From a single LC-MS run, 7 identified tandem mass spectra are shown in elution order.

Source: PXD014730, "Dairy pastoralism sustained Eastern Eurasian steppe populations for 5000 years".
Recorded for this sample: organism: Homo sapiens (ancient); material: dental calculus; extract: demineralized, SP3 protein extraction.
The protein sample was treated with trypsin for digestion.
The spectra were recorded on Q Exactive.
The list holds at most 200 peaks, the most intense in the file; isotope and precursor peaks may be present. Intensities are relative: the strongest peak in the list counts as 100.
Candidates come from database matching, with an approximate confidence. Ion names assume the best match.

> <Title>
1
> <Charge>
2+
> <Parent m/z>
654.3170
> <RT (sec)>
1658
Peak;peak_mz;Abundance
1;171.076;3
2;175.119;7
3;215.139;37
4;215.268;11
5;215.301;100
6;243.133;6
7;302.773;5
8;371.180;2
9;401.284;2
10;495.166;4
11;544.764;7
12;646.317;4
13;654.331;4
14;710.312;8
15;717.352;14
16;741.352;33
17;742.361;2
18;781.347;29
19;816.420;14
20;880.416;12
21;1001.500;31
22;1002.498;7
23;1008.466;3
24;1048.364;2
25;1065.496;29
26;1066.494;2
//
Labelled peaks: 175.119 y1 | 710.312 y6 | 781.347 y7 | 880.416 y8 | 1008.466 y10 | 1065.496 y11 | 243.133 b2 | 646.317 y6-CH4SO | 717.352 y7-CH4SO | 816.420 y8-CH4SO | 1001.500 y11-CH4SO | 215.139 a2 | 1002.498 y11-CH4SO M+1 | 1066.494 y11 M+1
Best candidate: LEGGAVATM[Oxidation]EASR
Estimated confidence: 99%
Alternative assignments: none in contention
Molecular formula: C52H90N16O21S
Precursor error: +0.6 ppm
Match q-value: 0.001
Precursor neutral mass: 1306.619 Da

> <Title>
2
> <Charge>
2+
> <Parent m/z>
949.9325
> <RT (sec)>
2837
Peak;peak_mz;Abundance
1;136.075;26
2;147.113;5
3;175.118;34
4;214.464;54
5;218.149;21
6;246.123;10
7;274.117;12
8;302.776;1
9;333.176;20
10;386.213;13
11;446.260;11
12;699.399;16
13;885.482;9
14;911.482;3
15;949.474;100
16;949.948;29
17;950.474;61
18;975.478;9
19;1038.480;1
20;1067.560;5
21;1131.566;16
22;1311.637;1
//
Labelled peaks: 147.113 y1 | 218.149 y2 | 333.176 y3 | 446.260 y4 | 699.399 y7 | 975.478 y9 | 1131.566 y11 | 911.482 y9-CH4SO | 1311.637 y13-CH4SO | 136.075 imm Y
Best candidate: VGYGM[Oxidation]DEGVEM[Oxidation]GPVIDAK
Estimated confidence: 90%
Alternative assignments: none in contention
Molecular formula: C80H127N19O30S2
Precursor error: +3.5 ppm
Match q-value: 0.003
Precursor neutral mass: 1897.850 Da

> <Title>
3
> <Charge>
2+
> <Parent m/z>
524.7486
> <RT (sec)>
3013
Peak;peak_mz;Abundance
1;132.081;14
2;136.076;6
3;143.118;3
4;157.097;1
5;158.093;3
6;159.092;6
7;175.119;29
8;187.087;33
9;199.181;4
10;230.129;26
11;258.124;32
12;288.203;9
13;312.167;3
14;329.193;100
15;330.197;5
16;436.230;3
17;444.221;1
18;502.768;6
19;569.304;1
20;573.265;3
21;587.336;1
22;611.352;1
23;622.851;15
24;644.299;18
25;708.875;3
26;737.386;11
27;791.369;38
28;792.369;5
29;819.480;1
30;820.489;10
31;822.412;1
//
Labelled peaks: 175.119 y1 | 329.193 y3 | 444.221 y4 | 573.265 y5 | 644.299 y6 | 791.369 y7 | 258.124 b2 | 158.093 y1-NH3 | 312.167 y3-NH3 | 230.129 a2 | 159.092 imm W | 330.197 y3 M+1 | 792.369 y7 M+1
Best candidate: AWFAEDPGR
Estimated confidence: 99%
Alternative assignments: none in contention
Molecular formula: C48H65N13O14
Precursor error: +5.0 ppm
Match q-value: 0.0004
Precursor neutral mass: 1047.483 Da

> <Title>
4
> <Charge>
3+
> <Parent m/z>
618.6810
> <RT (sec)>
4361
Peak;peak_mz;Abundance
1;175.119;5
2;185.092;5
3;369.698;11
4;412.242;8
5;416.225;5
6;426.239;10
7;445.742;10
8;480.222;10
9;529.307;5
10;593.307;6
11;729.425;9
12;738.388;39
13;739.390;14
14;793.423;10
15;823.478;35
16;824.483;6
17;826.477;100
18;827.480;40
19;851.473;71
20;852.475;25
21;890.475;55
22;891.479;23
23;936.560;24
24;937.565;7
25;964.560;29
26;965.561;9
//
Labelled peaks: 175.119 y1 | 480.222 y4 | 593.307 y5 | 793.423 y7 | 890.475 y8 | 445.742 y8^2 | 738.388 b6 | 369.698 b6^2 | 851.473 b7 | 426.239 b7^2 | 964.560 b8 | 416.225 y4-CH4SO | 529.307 y5-CH4SO | 729.425 y7-CH4SO | 826.477 y8-CH4SO | 823.478 a7 | 936.560 a8 | 185.092 PS internal | 739.390 b6 M+1 | 824.483 a7 M+1 | 827.480 y8-CH4SO M+1 | 852.475 b7 M+1 | 891.479 y8 M+1 | 937.565 a8 M+1 | 965.561 b8 M+1
Best candidate: INRPEQLIPSLLSAM[Oxidation]R
Estimated confidence: 90%
Alternative assignments: none in contention
Molecular formula: C80H140N24O24S
Precursor error: +1.0 ppm
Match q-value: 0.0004
Precursor neutral mass: 1853.021 Da

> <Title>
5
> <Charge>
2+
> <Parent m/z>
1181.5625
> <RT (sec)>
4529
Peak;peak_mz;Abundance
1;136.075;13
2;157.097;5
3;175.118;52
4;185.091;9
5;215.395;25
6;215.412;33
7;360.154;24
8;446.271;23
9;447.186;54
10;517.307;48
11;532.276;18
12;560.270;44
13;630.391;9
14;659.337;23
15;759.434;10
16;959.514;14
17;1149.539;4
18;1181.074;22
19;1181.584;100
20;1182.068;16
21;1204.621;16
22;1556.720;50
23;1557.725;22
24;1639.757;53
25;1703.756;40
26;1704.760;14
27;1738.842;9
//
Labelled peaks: 175.118 y1 | 446.271 y4 | 517.307 y5 | 630.391 y6 | 759.434 y7 | 959.514 y9 | 1204.621 y12 | 360.154 PFD internal
Best candidate: TPFDLVM[Oxidation]HGGSGSTAEEIATAVR
Estimated confidence: 90%
Alternative assignments: none in contention
Molecular formula: C100H160N28O36S
Precursor error: -7.0 ppm
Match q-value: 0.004
Precursor neutral mass: 2361.110 Da

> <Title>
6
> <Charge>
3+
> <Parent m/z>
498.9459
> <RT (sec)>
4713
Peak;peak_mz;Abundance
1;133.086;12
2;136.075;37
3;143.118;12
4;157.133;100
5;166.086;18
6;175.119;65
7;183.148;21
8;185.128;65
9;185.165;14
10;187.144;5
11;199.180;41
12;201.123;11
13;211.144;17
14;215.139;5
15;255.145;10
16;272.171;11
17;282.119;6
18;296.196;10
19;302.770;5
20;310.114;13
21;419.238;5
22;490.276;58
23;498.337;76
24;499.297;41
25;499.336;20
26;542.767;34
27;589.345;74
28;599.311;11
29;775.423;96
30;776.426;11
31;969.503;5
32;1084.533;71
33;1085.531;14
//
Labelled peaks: 175.119 y1 | 272.171 y2 | 419.238 y3 | 490.276 y4 | 589.345 y5 | 775.423 y6 | 969.503 y8 | 1084.533 y9 | 542.767 y9^2 | 599.311 y10^2 | 185.128 b2 | 255.145 y2-NH3 | 157.133 a2 | 310.114 DGH internal | 776.426 y6 M+1 | 1085.531 y9 M+1
Best candidate: LALIDGHWVAFPR
Estimated confidence: 99%
Alternative assignments: none in contention
Molecular formula: C72H107N19O16
Precursor error: +1.0 ppm
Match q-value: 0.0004
Precursor neutral mass: 1493.816 Da

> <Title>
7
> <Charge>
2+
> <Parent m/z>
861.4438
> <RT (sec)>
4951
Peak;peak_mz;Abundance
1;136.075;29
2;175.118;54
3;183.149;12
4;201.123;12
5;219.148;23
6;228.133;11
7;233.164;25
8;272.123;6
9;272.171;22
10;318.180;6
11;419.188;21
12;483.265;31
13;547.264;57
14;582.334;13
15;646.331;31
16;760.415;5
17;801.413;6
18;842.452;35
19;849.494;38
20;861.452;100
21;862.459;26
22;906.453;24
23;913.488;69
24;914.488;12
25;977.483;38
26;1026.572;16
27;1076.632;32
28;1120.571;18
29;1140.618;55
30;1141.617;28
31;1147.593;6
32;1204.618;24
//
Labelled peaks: 175.118 y1 | 272.171 y2 | 547.264 y5 | 646.331 y6 | 906.453 y8 | 977.483 y9 | 1204.618 y11 | 419.188 b4 | 483.265 y5-CH4SO | 582.334 y6-CH4SO | 842.452 y8-CH4SO | 913.488 y9-CH4SO | 1026.572 y10-CH4SO | 1140.618 y11-CH4SO | 219.148 a2 | 228.133 NL internal | 272.123 DGV internal | 914.488 y9-CH4SO M+1 | 1141.617 y11-CH4SO M+1
Best candidate: VFDGVNLAM[Oxidation]LVGAM[Oxidation]PR
Estimated confidence: 99%
Alternative assignments: none in contention
Molecular formula: C75H124N20O22S2
Precursor error: +5.2 ppm
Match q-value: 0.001
Precursor neutral mass: 1720.873 Da